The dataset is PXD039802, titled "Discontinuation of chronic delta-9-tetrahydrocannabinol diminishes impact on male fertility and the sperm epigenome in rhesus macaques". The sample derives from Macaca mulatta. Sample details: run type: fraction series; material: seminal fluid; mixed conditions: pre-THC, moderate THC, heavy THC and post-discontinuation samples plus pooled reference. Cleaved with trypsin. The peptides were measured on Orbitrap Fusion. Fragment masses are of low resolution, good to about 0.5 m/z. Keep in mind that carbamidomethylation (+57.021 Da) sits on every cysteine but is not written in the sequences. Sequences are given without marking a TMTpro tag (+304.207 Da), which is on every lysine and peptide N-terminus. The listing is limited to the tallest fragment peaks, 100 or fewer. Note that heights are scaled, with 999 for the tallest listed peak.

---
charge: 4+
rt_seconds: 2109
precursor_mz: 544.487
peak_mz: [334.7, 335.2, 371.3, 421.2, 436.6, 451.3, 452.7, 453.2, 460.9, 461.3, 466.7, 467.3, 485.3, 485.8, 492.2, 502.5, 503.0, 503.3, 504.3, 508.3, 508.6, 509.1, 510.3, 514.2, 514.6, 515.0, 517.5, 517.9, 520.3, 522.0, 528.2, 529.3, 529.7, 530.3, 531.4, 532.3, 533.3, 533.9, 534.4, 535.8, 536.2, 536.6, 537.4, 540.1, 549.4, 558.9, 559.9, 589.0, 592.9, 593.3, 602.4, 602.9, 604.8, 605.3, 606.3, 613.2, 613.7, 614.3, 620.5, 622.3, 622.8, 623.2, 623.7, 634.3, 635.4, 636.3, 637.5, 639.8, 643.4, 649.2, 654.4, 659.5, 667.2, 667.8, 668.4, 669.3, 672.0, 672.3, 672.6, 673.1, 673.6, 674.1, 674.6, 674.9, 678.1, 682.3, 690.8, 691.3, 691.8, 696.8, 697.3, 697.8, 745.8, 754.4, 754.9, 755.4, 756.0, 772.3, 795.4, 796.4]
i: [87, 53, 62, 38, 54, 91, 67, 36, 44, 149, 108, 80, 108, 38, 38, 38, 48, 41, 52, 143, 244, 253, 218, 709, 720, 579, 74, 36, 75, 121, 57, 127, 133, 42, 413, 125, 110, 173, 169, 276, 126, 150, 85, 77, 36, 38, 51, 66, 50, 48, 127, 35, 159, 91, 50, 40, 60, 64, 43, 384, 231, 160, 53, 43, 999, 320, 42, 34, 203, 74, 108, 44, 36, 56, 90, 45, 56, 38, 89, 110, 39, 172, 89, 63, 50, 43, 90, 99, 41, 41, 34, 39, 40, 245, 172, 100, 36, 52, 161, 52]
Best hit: TNDCHWCNDHCVPR
Reliability: confident, 99%
Intensity explained: 31% | Precursor neutral mass: 2173.919 Da | Residues whose order the peaks leave open: T1-D3, C7-D9, V12-R14
Interpreted peaks:
* 635.4 = b(3)
* 514.6 = y(11)+++
* 531.4 = y(4)
* 622.3 = y(9)++
* 636.3 = b(3) iso1
* 754.4 = b(9)++
* 795.4 = b(4)
* 529.3 = y(8)++
* 532.3 = y(4) iso1
* 690.8 = y(10)++
* 668.4 = y(5)
* 371.3 = y(3)
* 796.4 = b(4) iso1
* 669.3 = y(5) iso1